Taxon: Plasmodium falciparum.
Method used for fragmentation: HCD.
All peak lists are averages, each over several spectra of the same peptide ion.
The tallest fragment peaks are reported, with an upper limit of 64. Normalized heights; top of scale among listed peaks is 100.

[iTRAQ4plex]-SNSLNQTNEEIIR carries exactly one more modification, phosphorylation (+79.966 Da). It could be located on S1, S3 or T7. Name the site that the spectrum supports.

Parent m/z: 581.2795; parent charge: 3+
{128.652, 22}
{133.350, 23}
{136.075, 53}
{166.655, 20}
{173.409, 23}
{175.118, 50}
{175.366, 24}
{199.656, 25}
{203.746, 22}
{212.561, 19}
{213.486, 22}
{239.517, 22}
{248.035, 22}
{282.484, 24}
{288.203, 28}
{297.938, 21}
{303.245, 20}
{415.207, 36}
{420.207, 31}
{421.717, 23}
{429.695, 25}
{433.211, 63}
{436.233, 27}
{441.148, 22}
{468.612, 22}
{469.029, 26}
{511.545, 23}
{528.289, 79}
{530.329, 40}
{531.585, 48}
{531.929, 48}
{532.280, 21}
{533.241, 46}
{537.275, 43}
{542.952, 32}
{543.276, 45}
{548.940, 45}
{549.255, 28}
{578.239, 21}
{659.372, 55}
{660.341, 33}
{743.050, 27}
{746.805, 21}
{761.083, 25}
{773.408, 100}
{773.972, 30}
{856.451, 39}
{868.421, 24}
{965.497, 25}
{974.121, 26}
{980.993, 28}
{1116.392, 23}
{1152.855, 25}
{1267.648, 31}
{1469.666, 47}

Answer: T7 ([iTRAQ4plex]-SNSLNQT[Phospho]NEEIIR). T7 accounts for b3 at 433.211 and b5 at 660.341, which S3 cannot do. Take b3 at 433.211 and b5 at 660.341: this evidence fits T7 and not S1.

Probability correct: 99%
Matched peaks: 175.118 = y1; 288.203 = y2; 530.329 = y4; 659.372 = y5; 773.408 = y6; 433.211 = b3; 660.341 = b5; 856.451 = y7-H3PO4; 533.241 = y8-NH3^2; 415.207 = b3-H2O; 528.289 = b4-H2O